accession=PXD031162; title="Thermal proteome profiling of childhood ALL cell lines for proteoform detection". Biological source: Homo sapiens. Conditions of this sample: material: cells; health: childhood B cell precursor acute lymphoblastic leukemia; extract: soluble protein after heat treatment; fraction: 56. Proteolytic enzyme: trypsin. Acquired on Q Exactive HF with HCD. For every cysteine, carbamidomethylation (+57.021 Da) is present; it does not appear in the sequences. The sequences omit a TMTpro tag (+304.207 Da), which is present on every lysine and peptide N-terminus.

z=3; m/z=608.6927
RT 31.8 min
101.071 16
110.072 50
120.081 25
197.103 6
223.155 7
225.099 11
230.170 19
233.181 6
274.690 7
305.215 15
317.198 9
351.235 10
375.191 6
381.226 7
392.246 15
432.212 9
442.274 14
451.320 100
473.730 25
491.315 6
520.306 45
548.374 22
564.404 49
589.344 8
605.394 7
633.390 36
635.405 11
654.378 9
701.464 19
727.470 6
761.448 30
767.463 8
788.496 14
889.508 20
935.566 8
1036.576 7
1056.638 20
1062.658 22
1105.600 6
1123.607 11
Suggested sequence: SQLQQFSHIK [99%]
Mods: only the fixed ones | Precursor error: +0.7 ppm | Intensity explained: 70% | Species: Homo sapiens | Stretches of unproven order: none
Fragment ions:
| m/z | ion |
|---|---|
| 451.32 | y1 |
| 564.40 | y2 |
| 701.46 | y3 |
| 351.24 | y3++ |
| 788.50 | y4 |
| 935.57 | y5 |
| 392.25 | b1 |
| 520.31 | b2 |
| 633.39 | b3 |
| 761.45 | b4 |
| 889.51 | b5 |
| 1036.58 | b6 |
| 1123.61 | b7 |
| 1105.60 | b7-H2O |
| 605.39 | a3 |
| 197.10 | int(SH-CO) |
| 225.10 | int(SH) |
| 101.07 | immonium Q |
| 110.07 | immonium H |
| 120.08 | immonium F |
| 305.22 | cleaved tag |